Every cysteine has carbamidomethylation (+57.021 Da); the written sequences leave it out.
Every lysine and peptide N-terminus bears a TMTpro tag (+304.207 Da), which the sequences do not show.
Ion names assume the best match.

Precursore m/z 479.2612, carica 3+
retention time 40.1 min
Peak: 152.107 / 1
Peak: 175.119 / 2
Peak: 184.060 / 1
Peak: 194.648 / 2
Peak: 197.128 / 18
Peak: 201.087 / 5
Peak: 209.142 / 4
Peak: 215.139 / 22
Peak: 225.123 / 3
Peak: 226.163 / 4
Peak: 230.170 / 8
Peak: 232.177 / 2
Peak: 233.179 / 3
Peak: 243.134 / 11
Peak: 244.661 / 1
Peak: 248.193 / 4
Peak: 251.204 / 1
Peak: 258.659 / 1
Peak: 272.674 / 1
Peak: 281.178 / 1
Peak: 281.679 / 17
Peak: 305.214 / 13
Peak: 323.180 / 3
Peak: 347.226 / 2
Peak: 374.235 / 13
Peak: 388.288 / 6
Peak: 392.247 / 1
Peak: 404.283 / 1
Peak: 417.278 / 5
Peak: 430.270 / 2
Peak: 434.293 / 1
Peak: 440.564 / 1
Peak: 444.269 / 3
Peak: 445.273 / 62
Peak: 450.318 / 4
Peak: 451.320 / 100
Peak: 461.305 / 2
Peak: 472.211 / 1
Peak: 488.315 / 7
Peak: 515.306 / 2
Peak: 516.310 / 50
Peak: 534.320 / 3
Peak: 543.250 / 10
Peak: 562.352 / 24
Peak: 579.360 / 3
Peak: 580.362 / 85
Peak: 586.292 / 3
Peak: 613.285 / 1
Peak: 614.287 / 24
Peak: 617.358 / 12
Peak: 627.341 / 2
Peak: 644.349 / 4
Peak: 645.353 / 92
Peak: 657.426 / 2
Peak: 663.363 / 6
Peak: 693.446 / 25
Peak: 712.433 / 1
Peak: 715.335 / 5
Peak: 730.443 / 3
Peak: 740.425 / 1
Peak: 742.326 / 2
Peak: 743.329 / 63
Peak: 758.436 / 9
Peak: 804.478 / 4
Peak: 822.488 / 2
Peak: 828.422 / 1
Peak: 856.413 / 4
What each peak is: 201.087 (int. AE), 215.139 (int. EL-CO), 225.123 (int. EL-H2O), 226.163 (y1++), 243.134 (int. EL), 281.679 (y2-H2O++), 305.214 (tag ion), 347.226 (y3++), 434.293 (y1-NH3+), 445.273 (b2-H3PO4+), 451.320 (y1+), 472.211 (b1+), 516.310 (b3-H3PO4+), 543.250 (b2+), 562.352 (y2-H2O+), 580.362 (y2+), 586.292 (a3+), 614.287 (b3+), 645.353 (b4-H3PO4+), 693.446 (y3+), 715.335 (a4+), 743.329 (b4+), 758.436 (b5-H3PO4+), 804.478 (y4-H2O+), 822.488 (y4+), 828.422 (a5+), 856.413 (b5+)
Top hit: S(ph)AAELEK (99%)
Modifications: phosphorylation on S1
Formula: C47[13C]14H105N10[15N]4O22P
Theoretical neutral mass: 1434.7617 Da
Bonds covered: 6 of 6
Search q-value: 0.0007
Order taken from the database: none

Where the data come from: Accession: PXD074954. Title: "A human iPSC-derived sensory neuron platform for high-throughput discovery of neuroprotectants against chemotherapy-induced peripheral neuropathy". Sample source (organism): Homo sapiens. Conditions of this sample: run type: fraction series; extract: Fe-NTA phosphopeptide enrichment; fraction: 11. Proteins were digested with trypsin. Run on Orbitrap Ascend, fragmented with HCD.